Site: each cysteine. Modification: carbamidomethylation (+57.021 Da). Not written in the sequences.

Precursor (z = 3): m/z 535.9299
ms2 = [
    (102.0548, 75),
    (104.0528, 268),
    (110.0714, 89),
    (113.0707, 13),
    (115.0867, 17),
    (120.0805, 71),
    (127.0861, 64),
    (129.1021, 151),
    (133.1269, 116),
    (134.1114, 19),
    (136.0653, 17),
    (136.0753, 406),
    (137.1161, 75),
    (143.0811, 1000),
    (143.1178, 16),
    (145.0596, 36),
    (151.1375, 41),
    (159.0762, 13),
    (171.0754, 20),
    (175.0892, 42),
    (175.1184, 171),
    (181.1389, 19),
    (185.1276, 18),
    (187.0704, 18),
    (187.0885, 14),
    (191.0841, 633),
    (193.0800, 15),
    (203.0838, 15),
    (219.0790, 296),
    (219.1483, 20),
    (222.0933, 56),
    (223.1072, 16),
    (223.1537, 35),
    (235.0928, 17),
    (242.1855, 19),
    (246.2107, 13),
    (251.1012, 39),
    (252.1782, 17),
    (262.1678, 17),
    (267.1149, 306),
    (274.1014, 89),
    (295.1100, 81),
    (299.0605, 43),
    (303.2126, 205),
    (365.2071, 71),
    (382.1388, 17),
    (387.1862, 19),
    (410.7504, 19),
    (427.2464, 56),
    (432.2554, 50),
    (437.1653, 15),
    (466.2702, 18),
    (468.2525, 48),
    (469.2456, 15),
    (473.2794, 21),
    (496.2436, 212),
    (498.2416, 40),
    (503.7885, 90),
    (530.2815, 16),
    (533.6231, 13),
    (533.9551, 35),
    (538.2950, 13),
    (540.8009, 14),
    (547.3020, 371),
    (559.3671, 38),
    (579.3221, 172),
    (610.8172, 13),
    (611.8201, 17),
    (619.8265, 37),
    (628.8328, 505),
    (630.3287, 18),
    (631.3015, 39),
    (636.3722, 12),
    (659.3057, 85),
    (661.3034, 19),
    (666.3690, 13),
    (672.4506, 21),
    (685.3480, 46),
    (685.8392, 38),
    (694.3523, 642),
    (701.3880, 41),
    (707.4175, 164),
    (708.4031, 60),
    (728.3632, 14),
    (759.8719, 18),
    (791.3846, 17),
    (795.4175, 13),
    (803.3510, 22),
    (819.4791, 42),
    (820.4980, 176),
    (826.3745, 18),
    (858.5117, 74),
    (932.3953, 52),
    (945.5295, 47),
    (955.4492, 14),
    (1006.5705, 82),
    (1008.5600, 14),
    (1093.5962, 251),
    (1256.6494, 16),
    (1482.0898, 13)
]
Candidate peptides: {"SMMYSGELKFEKR": 0.85, "anything else": 0.15}
Molecular formula: C70H112N18O21S2
Precursor error: -0.8 ppm
Bond coverage: 11 of 12
Observed mass: 1604.768 Da
Annotation: y1 (175.12), y2 (303.21), y3 (432.26), y4 (579.32), y5 (707.42), y6 (820.50), y6(2+) (410.75), y8 (1006.57), y8(2+) (503.79), y9 (1093.60), y9(2+) (547.30), y10 (1256.65), y10(2+) (628.83), y11(2+) (694.35), y12(2+) (759.87), b2 (219.08), y7-H2O(2+) (466.27), y9-H2O(2+) (538.30), y10-H2O(2+) (619.83), y11-H2O(2+) (685.35), y11-NH3(2+) (685.84), a2 (191.08), int(SG) (145.06), int(GE-CO) (159.08), int(GE) (187.07), int(YS-CO) (223.11), int(LK) (242.19), int(YS) (251.10), int(MY-CO) (267.11), int(SGE) (274.10), int(MY) (295.11), int(MYS) (382.14), int(SGEL) (387.19), int(YSGE) (437.17), E immonium (102.05), M immonium (104.05), F immonium (120.08), Y immonium (136.08)

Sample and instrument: Organism(s): Homo sapiens. Recorded for this sample: extract: whole proteome; method: triplex SILAC (light/medium/heavy), basic reversed-phase fractionation, Q Exactive; silac mix: light lenalidomide 1 uM, medium lenalidomide 10 uM, heavy DMSO; fraction: 07. The proteins had been digested by trypsin. The fragmentation method was HCD.